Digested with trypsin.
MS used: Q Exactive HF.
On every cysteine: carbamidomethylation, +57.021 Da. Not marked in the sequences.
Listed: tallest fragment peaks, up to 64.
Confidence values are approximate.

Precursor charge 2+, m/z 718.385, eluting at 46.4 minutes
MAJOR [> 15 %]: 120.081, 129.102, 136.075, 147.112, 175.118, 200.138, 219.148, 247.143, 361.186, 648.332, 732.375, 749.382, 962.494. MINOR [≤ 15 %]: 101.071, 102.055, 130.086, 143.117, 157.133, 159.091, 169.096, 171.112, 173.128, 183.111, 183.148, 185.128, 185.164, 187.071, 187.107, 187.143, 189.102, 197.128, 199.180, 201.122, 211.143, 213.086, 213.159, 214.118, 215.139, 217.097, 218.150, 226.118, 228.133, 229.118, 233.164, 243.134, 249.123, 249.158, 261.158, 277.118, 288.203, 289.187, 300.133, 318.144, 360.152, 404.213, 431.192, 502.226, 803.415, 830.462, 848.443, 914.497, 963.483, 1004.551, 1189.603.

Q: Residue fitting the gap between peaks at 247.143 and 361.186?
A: The step is 114.043; asparagine (N) has residue mass 114.043 and matches it.

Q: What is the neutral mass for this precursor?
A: It comes to 1434.755 Da, via (m/z − 1.00728) × 2.

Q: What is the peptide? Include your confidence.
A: FVNINVTPFDAAK
Confidence in the match: confident

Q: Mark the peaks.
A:
  120.08 Imm-F
  129.10 y1-H2O
  130.09 y1-NH3
  147.11 y1
  187.07 int. DA
  200.14 y2-H2O
  201.12 y2-NH3
  214.12 int. VN
  218.15 y2
  219.15 a2
  228.13 int. NI
  247.14 b2
  289.19 y3
  360.15 int. PFD
  361.19 b3
  404.21 y4
  431.19 int. PFDA
  502.23 int. PFDAA
  648.33 y6
  749.38 y7
  848.44 y8
  962.49 y9